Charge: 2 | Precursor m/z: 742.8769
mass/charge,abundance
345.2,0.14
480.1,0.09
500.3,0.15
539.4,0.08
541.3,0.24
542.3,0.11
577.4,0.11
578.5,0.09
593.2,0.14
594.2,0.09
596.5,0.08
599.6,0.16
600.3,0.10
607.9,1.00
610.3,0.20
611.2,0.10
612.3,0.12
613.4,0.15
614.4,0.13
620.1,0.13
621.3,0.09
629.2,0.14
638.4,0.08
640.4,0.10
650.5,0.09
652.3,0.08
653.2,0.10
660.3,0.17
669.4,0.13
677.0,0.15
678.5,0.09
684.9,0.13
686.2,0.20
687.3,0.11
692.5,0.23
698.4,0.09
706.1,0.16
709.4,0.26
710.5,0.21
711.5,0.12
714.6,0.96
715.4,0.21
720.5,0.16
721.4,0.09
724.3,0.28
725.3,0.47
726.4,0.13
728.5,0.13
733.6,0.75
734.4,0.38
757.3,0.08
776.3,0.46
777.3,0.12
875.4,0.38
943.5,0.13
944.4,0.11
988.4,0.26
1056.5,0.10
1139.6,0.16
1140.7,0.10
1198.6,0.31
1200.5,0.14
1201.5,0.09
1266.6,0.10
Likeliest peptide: DGNPIIVYLHGSAE
Probability: 0.90
Not ruled out: none close
Mods: none | Mass error: +5.7 ppm | Cleavages seen: 7 of 13 | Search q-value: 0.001 | Cleavage: one end was not made by the enzyme | Order not shown by the fragments: D1-N3, P4-I5, H10-S12, A13-E14
Fragment ions:
733.6: p-H2O++
776.3: y(7)
875.4: y(8)
1198.6: y(11)
988.4: y(9)
709.4: b(7)
610.3: b(6)
613.4: y(6)
500.3: y(5)
593.2: b(6)-NH3
777.3: y(7) isotope
1266.6: b(12)
611.2: b(6) isotope
480.1: b(5)-NH3

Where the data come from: Measured on Orbitrap Fusion ETD (CID). Low-resolution MS/MS; allow 0.5 m/z on fragment masses. No biological sample was used; the peptides were synthesised.